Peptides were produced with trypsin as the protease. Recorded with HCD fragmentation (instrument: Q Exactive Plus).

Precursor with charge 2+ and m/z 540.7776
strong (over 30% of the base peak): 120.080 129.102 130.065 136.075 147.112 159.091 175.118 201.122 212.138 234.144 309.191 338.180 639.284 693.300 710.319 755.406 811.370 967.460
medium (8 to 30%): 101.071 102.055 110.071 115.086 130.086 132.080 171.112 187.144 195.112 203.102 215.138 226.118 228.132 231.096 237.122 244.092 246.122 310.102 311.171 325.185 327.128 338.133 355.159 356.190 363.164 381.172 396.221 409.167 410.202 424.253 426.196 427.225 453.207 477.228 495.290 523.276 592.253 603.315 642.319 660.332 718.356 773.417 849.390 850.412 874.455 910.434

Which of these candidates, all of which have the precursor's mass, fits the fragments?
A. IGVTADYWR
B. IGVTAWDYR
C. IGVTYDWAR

(B)

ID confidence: almost certain
Ions assigned:
immonium Y 136.08
immonium W 159.09
b(2) 171.11
y(1) 175.12
y(2) 338.18
b(5)-H2O 424.25
y(3) 453.21
y(4) 639.28
y(5)-NH3 693.30
y(5) 710.32
y(6) 811.37
y(7) 910.43
y(8) 967.46